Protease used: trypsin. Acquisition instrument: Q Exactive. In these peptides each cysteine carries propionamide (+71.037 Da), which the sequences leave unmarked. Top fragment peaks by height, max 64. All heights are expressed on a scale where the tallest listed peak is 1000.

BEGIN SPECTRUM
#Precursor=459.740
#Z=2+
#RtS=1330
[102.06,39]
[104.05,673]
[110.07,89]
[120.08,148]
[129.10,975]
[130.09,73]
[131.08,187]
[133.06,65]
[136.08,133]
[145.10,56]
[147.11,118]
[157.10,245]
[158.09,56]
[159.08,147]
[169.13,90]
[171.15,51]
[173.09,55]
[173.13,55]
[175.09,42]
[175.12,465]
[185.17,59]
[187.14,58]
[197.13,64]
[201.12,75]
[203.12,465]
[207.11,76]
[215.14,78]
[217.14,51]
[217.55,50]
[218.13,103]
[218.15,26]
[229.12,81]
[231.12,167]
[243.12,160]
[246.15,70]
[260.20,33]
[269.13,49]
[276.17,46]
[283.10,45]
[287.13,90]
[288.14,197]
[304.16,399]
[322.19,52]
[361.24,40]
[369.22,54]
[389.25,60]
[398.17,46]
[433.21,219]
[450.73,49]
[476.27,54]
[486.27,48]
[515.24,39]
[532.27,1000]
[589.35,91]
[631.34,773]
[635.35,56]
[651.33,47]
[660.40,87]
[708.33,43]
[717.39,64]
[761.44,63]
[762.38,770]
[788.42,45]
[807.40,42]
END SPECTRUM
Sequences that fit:
  GVMVVEER, 99%
Modified residues: none | Formula: C38H67N11O13S | Matched intensity: 68% | Bonds covered: 6 of 7
Peak assignments: 532.27 is y4, 129.10 is a2, 631.34 is y5, 762.38 is y6, 104.05 is Imm-M, 203.12 is VM-28 internal, 175.12 is y1, 304.16 is y2, 157.10 is b2, 433.21 is y3, 288.14 is b3, 231.12 is VM internal, 287.13 is y2-17, 229.12 is VE internal, 201.12 is VE-28 internal, 158.09 is y1-17, 450.73 is prec-18(2+), 515.24 is y4-17, 102.06 is Imm-E